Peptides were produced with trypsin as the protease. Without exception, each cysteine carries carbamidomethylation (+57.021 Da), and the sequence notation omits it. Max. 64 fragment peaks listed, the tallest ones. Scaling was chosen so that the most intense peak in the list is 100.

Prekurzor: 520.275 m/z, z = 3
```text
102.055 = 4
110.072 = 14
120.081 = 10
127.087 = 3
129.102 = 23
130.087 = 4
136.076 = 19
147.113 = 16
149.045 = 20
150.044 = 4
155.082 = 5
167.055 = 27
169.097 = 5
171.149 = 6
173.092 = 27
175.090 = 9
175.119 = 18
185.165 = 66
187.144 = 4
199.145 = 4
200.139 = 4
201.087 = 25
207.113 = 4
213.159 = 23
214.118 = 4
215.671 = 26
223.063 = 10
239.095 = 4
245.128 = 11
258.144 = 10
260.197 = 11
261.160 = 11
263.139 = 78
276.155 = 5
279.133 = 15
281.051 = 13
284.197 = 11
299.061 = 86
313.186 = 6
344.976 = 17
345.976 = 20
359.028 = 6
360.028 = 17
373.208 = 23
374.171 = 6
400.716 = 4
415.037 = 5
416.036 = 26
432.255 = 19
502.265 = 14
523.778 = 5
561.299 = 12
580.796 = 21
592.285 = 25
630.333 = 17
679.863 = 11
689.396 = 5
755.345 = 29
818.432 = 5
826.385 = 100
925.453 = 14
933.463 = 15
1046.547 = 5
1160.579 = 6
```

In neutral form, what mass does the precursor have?
From (m/z − 1.00728) × 3 we get 1557.803 Da.

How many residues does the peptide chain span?
14 residues.

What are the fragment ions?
[(175.119, "y1"), (432.255, "y4"), (561.299, "y5"), (689.396, "y6"), (818.432, "y7"), (933.463, "y8"), (1046.547, "y9"), (523.778, "y9++"), (1160.579, "y10"), (580.796, "y10++"), (630.333, "y11++"), (679.863, "y12++"), (201.087, "b2"), (400.716, "y7-H2O++"), (173.092, "a2"), (102.055, "Imm-E")]

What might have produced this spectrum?
AEVVNLDEKESGIR
Probability: 0.99